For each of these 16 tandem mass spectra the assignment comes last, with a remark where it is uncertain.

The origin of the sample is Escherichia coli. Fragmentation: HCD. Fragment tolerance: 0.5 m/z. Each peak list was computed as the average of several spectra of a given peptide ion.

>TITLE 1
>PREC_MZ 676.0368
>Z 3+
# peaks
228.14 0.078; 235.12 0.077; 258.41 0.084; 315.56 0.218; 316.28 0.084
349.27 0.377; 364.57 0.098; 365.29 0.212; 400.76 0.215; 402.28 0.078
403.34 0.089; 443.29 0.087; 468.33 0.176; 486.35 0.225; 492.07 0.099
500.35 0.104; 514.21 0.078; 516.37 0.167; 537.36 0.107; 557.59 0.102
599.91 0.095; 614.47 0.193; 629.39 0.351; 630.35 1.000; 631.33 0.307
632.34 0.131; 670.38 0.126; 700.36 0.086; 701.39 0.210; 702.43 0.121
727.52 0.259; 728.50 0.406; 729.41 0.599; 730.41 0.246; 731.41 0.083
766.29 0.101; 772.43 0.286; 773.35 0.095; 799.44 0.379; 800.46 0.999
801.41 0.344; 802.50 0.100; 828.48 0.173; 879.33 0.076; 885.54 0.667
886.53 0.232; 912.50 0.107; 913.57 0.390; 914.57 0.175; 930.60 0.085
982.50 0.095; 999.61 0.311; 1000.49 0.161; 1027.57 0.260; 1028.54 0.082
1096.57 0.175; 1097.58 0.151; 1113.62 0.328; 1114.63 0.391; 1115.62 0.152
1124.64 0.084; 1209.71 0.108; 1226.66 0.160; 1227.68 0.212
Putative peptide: RN(deam)MINVALNNGTL(+6)QHPVK
Confidence in the match: fair
Runners-up: RNMIN(deam)VALNNGTL(+6)QHPVK (speculative); RNMINVALN(deam)NGTL(+6)QHPVK (speculative)
Protein's organism: Escherichia coli
Explained peaks (top candidate):
| m/z | ion |
|---|---|
| 228.14 | y2-H2O |
| 365.29 | b6++ |
| 400.76 | b7++ |
| 403.34 | b3 |
| 443.29 | y8++ |
| 500.35 | y9++ |
| 514.21 | b9++ |
| 516.37 | b4 |
| 557.59 | y10++ |
| 599.91 | b11++ |
| 630.35 | b5 |
| 631.33 | b5 M+1 |
| 670.38 | prec-H2O+++ |
| 727.52 | y6 |
| 729.41 | b6 |
| 730.41 | b6 M+1 |
| 772.43 | a7 |
| 800.46 | b7 |
| 801.41 | b7 M+1 |
| 828.48 | y7 |
| 885.54 | y8 |
| 886.53 | y8 M+1 |
| 913.57 | b8 |
| 914.57 | b8 M+1 |
| 999.61 | y9 |
| 1000.49 | y9 M+1 |
| 1027.57 | b9 |
| 1028.54 | b9 M+1 |
| 1113.62 | y10 |
| 1209.71 | y11-NH3 |
| 1226.66 | y11 |

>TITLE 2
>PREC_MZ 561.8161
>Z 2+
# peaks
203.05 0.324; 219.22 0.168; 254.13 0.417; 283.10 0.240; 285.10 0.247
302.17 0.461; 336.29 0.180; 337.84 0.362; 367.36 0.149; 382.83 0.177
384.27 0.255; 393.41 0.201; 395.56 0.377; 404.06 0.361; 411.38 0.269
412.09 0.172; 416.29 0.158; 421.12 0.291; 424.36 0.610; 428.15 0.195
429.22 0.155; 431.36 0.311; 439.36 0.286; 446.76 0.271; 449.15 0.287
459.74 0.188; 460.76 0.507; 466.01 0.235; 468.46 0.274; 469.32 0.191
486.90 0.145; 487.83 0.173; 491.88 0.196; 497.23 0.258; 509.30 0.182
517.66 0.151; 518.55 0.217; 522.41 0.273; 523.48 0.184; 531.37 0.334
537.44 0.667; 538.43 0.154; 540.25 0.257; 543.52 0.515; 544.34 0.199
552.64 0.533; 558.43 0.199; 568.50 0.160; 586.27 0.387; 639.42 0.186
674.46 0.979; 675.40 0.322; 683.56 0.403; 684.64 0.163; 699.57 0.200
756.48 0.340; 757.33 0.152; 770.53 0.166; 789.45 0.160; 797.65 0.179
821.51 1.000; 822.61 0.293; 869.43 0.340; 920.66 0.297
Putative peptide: SDVFHLGL(+6)TK
Confidence in the match: firm
Chemical formula: C45[13C]6H81N13O15
Theoretical neutral mass: 1121.6176 Da
Protein's organism: Escherichia coli
Explained peaks:
| m/z | ion |
|---|---|
| 203.05 | b2 |
| 302.17 | b3 |
| 337.84 | y6++ |
| 367.36 | y3 |
| 411.38 | y7++ |
| 424.36 | y4 |
| 449.15 | b4 |
| 460.76 | y8++ |
| 518.55 | y9++ |
| 537.44 | y5 |
| 538.43 | y5 M+1 |
| 552.64 | prec-H2O++ |
| 586.27 | b5 |
| 674.46 | y6 |
| 675.40 | y6 M+1 |
| 756.48 | b7 |
| 757.33 | b7 M+1 |
| 821.51 | y7 |
| 822.61 | y7 M+1 |
| 920.66 | y8 |

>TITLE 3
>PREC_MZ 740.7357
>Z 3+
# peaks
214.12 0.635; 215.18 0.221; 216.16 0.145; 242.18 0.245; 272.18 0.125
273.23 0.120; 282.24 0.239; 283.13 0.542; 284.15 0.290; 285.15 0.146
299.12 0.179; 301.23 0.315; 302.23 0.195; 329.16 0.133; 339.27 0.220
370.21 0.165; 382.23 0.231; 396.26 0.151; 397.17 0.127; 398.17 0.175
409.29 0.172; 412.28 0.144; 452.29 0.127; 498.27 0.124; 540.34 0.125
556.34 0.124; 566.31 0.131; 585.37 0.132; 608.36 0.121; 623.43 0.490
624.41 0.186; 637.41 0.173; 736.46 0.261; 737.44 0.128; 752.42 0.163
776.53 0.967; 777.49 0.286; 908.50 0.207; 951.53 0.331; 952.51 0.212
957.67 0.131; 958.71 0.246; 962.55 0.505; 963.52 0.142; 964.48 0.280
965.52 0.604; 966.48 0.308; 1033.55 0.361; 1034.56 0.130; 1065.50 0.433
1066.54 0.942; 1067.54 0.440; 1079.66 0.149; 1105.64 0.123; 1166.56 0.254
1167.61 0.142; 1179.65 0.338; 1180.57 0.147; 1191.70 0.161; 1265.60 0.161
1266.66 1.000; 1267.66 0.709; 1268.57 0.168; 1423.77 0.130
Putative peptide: VAAASAGGIVGSLSQSQLGNL(+6)GEK
Confidence in the match: good
Chemical formula: C87[13C]6H160N28O34
Theoretical neutral mass: 2219.1853 Da
Protein's organism: Escherichia coli
Explained peaks:
| m/z | ion |
|---|---|
| 214.12 | a3 |
| 242.18 | b3 |
| 382.23 | b5-H2O |
| 452.29 | y4 |
| 540.34 | y10++ |
| 566.31 | y5 |
| 585.37 | b8 |
| 623.43 | y6 |
| 624.41 | y6 M+1 |
| 736.46 | y7 |
| 737.44 | y7 M+1 |
| 951.53 | y9 |
| 952.51 | y9 M+1 |
| 1079.66 | y10 |
| 1166.56 | y11 |
| 1167.61 | y11 M+1 |
| 1423.77 | y14 |

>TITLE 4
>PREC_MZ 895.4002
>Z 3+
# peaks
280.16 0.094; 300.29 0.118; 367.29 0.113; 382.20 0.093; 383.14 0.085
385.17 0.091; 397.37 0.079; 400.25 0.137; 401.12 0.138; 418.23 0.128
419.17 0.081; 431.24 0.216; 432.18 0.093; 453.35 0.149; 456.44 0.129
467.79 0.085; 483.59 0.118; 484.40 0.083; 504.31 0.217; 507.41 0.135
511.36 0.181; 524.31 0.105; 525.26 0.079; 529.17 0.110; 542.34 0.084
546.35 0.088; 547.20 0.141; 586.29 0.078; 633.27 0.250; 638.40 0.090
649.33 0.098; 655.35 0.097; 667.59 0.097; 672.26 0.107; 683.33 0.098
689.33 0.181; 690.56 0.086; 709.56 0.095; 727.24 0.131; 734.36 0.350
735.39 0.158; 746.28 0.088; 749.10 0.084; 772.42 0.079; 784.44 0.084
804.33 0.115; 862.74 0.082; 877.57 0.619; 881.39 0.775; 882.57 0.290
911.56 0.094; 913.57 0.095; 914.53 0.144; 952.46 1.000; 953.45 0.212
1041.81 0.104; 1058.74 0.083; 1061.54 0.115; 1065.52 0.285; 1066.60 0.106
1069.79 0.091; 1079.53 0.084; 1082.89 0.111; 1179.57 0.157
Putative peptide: SN(deam)NTEPTWFPDSQNLAFTSDQAGR
Confidence in the match: fair
Runners-up: SNN(deam)TEPTWFPDSQNLAFTSDQAGR (speculative)
Protein's organism: Escherichia coli
Explained peaks (top candidate):
| m/z | ion |
|---|---|
| 401.12 | b4-NH3 |
| 418.23 | b4 |
| 431.24 | y4 |
| 529.17 | b5-H2O or y5-NH3 |
| 546.35 | y5 |
| 547.20 | b5 |
| 633.27 | y6 |
| 727.24 | b7-H2O |
| 734.36 | y7 |
| 735.39 | y7 M+1 |
| 877.57 | y16++ |
| 881.39 | y8 |
| 882.57 | y8 M+1 |
| 952.46 | y9 |
| 953.45 | y9 M+1 |
| 1065.52 | y10 |
| 1066.60 | y10 M+1 |
| 1069.79 | y19++ or b19++ |
| 1179.57 | y11 |

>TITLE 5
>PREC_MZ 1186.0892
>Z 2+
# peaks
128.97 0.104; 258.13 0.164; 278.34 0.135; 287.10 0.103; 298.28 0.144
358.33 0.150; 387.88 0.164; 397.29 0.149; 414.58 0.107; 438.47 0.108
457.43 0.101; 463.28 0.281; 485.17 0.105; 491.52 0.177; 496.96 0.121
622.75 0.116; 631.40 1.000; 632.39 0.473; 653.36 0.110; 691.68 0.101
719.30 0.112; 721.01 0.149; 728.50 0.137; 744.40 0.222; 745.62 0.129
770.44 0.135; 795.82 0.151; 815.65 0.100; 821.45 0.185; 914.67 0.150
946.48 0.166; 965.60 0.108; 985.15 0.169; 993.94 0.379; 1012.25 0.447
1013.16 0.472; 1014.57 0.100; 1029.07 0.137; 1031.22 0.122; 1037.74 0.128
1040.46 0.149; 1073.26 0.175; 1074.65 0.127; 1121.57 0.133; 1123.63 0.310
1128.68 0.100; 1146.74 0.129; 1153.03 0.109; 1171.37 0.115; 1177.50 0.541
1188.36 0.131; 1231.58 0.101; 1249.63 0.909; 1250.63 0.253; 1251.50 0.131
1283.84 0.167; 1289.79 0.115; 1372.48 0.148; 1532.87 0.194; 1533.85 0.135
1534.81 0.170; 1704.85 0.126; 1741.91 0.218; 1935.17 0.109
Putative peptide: VGASAPAIDYHSQQMALPASTQK
Confidence in the match: firm
Chemical formula: C102H163N29O34S
Theoretical neutral mass: 2370.1638 Da
Protein's organism: Escherichia coli
Explained peaks:
| m/z | ion |
|---|---|
| 128.97 | a2 or y1-H2O |
| 258.13 | y2-NH3 |
| 287.10 | a4 |
| 358.33 | a5 or y3-H2O |
| 463.28 | y4 |
| 631.40 | y6 |
| 632.39 | y6 M+1 |
| 744.40 | y7 |
| 815.65 | y8 |
| 946.48 | y9 |
| 993.94 | y18++ |
| 1029.07 | y19++ |
| 1074.65 | y10 |
| 1177.50 | prec-H2O++ |
| 1289.79 | y12 |
| 1704.85 | y15 |

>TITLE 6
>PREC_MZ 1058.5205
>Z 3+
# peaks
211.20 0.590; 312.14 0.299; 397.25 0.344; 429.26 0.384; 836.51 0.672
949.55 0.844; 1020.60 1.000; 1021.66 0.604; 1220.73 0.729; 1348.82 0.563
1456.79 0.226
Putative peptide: VVSEITESNGSSSMASVC(cam)GASLAL(+6)MDAGVPIK
Confidence in the match: tentative
Explained peaks:
| m/z | ion |
|---|---|
| 397.25 | b4-H2O |
| 949.55 | y9 |
| 1020.60 | y10 |
| 1021.66 | y10 M+1 |
| 1220.73 | y12 |
| 1348.82 | y14 |

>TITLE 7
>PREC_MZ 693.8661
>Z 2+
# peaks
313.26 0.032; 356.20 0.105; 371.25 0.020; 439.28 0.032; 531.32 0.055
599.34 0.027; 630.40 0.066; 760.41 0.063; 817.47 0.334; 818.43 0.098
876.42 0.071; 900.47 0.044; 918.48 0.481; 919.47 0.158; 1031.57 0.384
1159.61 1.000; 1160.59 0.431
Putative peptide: VQGALTGMMMTL(+6)K
Confidence in the match: good
Chemical formula: C52[13C]6H105N15O17S3
Theoretical neutral mass: 1385.7176 Da
Protein's organism: Escherichia coli
Explained peaks:
| m/z | ion |
|---|---|
| 356.20 | b4 |
| 599.34 | a7 |
| 760.41 | y6 |
| 817.47 | y7 |
| 818.43 | y7 M+1 |
| 900.47 | y8-H2O |
| 918.48 | y8 |
| 919.47 | y8 M+1 |
| 1031.57 | y9 |
| 1159.61 | y11 |
| 1160.59 | y11 M+1 |

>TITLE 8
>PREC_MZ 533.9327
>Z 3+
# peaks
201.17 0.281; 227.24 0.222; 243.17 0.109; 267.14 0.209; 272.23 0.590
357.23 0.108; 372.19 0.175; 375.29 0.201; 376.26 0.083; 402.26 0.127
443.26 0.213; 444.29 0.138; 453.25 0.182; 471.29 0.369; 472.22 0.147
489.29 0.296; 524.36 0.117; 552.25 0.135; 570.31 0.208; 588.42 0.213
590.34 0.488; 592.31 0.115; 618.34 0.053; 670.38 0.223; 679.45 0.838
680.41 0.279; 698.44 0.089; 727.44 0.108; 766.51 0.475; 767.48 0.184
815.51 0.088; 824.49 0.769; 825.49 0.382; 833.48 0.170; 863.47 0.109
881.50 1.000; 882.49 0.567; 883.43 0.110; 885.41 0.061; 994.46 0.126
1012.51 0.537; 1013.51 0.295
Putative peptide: VTSNSVMN(deam)SFFIPR
Confidence in the match: firm
Chemical formula: C71H110N18O22S
Theoretical neutral mass: 1598.7763 Da
Protein's organism: Escherichia coli
Explained peaks:
| m/z | ion |
|---|---|
| 201.17 | b2 |
| 272.23 | y2 |
| 402.26 | b4 |
| 471.29 | b5-H2O |
| 489.29 | b5 |
| 570.31 | b6-H2O |
| 588.42 | b6 |
| 679.45 | y5 |
| 680.41 | y5 M+1 |
| 766.51 | y6 |
| 767.48 | y6 M+1 |
| 863.47 | y7-H2O |
| 881.50 | y7 |
| 882.49 | y7 M+1 |
| 1012.51 | y8 |
| 1013.51 | y8 M+1 |

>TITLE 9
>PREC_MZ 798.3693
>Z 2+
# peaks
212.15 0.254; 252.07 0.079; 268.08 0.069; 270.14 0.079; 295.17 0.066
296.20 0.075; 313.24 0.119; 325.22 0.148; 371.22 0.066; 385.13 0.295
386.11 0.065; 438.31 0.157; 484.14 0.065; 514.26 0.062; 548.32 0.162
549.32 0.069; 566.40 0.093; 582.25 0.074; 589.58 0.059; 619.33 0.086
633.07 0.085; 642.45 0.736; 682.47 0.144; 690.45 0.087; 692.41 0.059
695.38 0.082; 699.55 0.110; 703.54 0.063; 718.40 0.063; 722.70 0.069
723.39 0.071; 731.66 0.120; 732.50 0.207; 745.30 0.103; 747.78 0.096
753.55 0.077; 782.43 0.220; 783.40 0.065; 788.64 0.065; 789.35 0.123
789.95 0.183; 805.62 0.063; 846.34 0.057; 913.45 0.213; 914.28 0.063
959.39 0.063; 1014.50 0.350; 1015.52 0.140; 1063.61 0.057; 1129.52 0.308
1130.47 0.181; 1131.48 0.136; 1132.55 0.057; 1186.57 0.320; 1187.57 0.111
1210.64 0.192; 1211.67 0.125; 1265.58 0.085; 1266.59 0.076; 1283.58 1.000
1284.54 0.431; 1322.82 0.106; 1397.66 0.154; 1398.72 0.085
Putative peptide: TPNPGN(deam)TMSEQL(+6)GDK
Confidence in the match: firm
Chemical formula: C58[13C]6H104N18O27S
Theoretical neutral mass: 1594.7240 Da
Protein's organism: Escherichia coli
Explained peaks:
| m/z | ion |
|---|---|
| 295.17 | b3-H2O |
| 296.20 | b3-NH3 |
| 313.24 | b3 |
| 438.31 | y4 |
| 548.32 | y5-H2O |
| 566.40 | y5 |
| 582.25 | b6 |
| 642.45 | y12++ |
| 690.45 | y13-H2O++ |
| 695.38 | y6 |
| 699.55 | y13++ |
| 747.78 | y14++ |
| 782.43 | y7 |
| 783.40 | y7 M+1 |
| 789.35 | prec-H2O++ |
| 913.45 | y8 |
| 914.28 | y8 M+1 |
| 1014.50 | y9 |
| 1015.52 | y9 M+1 |
| 1129.52 | y10 |
| 1130.47 | y10 M+1 |
| 1186.57 | y11 |
| 1187.57 | y11 M+1 |
| 1265.58 | y12-H2O |
| 1283.58 | y12 |
| 1284.54 | y12 M+1 |
| 1397.66 | y13 |
| 1398.72 | y13 M+1 |

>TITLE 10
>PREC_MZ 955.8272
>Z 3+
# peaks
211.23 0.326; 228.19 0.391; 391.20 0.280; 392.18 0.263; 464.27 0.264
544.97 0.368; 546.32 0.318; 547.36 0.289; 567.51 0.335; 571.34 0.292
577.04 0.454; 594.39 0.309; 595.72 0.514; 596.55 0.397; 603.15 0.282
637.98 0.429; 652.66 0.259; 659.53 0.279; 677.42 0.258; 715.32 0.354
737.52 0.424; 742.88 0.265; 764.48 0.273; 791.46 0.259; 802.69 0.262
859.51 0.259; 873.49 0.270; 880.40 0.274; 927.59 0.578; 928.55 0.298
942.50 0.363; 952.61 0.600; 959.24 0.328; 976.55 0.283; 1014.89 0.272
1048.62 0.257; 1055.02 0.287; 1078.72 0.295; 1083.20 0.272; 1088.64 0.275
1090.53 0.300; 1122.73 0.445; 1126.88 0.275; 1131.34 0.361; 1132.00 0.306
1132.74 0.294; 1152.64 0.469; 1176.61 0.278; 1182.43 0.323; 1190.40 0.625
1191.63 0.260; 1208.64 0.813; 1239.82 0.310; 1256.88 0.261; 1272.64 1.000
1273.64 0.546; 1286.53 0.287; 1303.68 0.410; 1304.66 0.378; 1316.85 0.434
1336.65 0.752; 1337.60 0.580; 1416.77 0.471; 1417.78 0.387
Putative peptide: VQQMIHPGVEALLLPSPISVEM(ox)SAM(ox)R
Confidence in the match: good
Chemical formula: C124H209N33O38S3
Theoretical neutral mass: 2864.4598 Da
Protein's organism: Escherichia coli
Explained peaks:
| m/z | ion |
|---|---|
| 228.19 | b2 |
| 577.04 | y10++ |
| 652.66 | b12++ |
| 737.52 | b6 |
| 873.49 | b8-H2O |
| 880.40 | y24+++ |
| 942.50 | y8 |
| 1152.64 | y10 |
| 1190.40 | y22++ |
| 1239.82 | y11 |
| 1272.64 | b24++ |
| 1303.68 | b12 |
| 1304.66 | b12 M+1 |
| 1336.65 | y12 |
| 1337.60 | y12 M+1 |
| 1416.77 | b13 |
| 1417.78 | b13 M+1 |

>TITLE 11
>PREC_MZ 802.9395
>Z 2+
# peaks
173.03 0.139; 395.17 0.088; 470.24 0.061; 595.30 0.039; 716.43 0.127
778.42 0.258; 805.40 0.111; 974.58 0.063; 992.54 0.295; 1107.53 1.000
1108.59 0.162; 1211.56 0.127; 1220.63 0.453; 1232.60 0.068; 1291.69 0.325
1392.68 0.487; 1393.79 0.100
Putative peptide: VLTAIDTLQSWVMK
Confidence in the match: good
Chemical formula: C73H121N17O21S
Theoretical neutral mass: 1603.8644 Da
Explained peaks:
| m/z | ion |
|---|---|
| 470.24 | a5 |
| 595.30 | b6-H2O |
| 778.42 | y6 |
| 974.58 | y8-H2O |
| 992.54 | y8 |
| 1107.53 | y9 |
| 1108.59 | y9 M+1 |
| 1211.56 | b11-NH3 |
| 1220.63 | y10 |
| 1291.69 | y11 |
| 1392.68 | y12 |
| 1393.79 | y12 M+1 |

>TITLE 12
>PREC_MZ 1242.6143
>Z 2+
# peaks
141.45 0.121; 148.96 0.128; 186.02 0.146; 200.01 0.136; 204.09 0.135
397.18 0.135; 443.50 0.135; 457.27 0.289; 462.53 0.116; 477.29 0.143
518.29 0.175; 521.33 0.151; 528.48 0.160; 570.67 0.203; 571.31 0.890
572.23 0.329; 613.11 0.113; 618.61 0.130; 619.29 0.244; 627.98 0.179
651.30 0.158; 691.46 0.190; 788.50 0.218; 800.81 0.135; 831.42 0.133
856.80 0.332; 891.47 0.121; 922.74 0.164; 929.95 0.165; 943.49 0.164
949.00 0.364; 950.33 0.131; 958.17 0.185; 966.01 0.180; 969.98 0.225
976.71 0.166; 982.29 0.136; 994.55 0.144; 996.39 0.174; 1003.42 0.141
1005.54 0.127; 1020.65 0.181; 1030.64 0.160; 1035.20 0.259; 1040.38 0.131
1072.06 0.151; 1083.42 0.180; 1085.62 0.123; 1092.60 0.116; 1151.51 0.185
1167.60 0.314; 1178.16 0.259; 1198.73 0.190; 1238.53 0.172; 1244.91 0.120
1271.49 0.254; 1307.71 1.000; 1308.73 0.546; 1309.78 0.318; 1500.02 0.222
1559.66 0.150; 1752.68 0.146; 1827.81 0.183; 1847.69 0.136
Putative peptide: VIEDISSTDSQAAHNLALSIDER
Confidence in the match: firm
Chemical formula: C103H170N30O41
Theoretical neutral mass: 2483.2140 Da
Protein's organism: Escherichia coli
Explained peaks:
| m/z | ion |
|---|---|
| 457.27 | b4 |
| 619.29 | y5 |
| 949.00 | y18-H2O++ |
| 958.17 | y18++ |
| 1030.64 | y9 |
| 1072.06 | y20++ |
| 1167.60 | y10 |
| 1238.53 | y11 |
| 1752.68 | b17 |
| 1827.81 | y17 |

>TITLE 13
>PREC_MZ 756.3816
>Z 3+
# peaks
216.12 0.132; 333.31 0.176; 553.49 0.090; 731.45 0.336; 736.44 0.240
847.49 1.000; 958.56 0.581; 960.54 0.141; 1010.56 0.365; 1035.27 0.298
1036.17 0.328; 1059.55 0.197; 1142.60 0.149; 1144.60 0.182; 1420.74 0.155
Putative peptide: VVYRPDIN(deam)QGNYLTANDVSK
Confidence in the match: fair
Runners-up: VVYRPDINQGN(deam)YLTANDVSK (speculative)
Protein's organism: Escherichia coli
Explained peaks (top candidate):
| m/z | ion |
|---|---|
| 216.12 | y2-H2O |
| 333.31 | y3 |
| 847.49 | y8 |
| 958.56 | b8 |
| 1010.56 | y9 |
| 1035.27 | y18++ |
| 1420.74 | b12 |

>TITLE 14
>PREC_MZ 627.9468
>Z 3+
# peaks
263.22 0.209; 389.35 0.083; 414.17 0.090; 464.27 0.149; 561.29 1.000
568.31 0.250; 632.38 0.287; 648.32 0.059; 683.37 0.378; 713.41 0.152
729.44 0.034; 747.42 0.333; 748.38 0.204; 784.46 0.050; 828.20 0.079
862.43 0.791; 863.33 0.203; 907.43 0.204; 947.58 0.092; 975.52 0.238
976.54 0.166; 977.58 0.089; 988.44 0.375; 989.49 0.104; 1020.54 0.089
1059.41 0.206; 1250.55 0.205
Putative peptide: YVFEHADIC(cam)DAPAM(ox)AR
Confidence in the match: firm
Chemical formula: C81H120N22O26S2
Theoretical neutral mass: 1880.8186 Da
Protein's organism: Escherichia coli
Explained peaks:
| m/z | ion |
|---|---|
| 263.22 | b2 |
| 464.27 | y4 |
| 561.29 | y5 |
| 568.31 | y10++ or b9++ |
| 632.38 | y6 |
| 648.32 | a5 |
| 747.42 | y7 or b6 |
| 862.43 | b7 |
| 863.33 | b7 M+1 |
| 907.43 | y8 |
| 975.52 | b8 |
| 976.54 | b8 M+1 |
| 1020.54 | y9 |
| 1250.55 | b10 |

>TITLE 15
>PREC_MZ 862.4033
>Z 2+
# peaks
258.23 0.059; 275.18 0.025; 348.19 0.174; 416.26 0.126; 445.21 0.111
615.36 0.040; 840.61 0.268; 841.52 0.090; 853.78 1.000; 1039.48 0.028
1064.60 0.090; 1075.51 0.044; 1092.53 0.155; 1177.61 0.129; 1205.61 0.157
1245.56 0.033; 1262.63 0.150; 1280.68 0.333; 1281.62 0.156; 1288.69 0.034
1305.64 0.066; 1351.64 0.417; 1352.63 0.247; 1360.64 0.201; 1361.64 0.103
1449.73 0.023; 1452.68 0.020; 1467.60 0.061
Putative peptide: RTDAQNTAAYIGN(deam)GDR
Confidence in the match: good
Chemical formula: C69H110N24O28
Theoretical neutral mass: 1722.7921 Da
Protein's organism: Escherichia coli
Explained peaks:
| m/z | ion |
|---|---|
| 258.23 | b2 |
| 416.26 | a4 |
| 445.21 | y4-NH3 |
| 615.36 | y6-NH3 |
| 853.78 | prec-H2O++ |
| 1064.60 | a10 |
| 1075.51 | b10-NH3 |
| 1092.53 | b10 |
| 1177.61 | a11 |
| 1205.61 | b11 |
| 1245.56 | b12-NH3 |
| 1262.63 | b12 |
| 1280.68 | y12 |
| 1281.62 | y12 M+1 |
| 1351.64 | y13 |
| 1352.63 | y13 M+1 |
| 1360.64 | b13-NH3 |
| 1361.64 | b13-NH3 M+1 |
| 1449.73 | y14-NH3 |

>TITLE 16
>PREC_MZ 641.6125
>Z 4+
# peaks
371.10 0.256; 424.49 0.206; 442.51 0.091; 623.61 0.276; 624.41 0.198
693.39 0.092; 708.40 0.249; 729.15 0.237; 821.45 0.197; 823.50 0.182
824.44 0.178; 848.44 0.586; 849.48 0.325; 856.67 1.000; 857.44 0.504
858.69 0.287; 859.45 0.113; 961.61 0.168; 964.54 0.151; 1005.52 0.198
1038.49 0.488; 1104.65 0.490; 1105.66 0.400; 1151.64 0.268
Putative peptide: RPTAFQFLQEIKPEAVAYITIK
Confidence in the match: tentative
Explained peaks:
| m/z | ion |
|---|---|
| 708.40 | y6 |
| 729.15 | y13-H2O++ or b19-H2O+++ |
| 848.44 | b7 |
| 849.48 | b7 M+1 |
| 961.61 | b8 |
| 1104.65 | y10 |
| 1105.66 | y10 M+1 |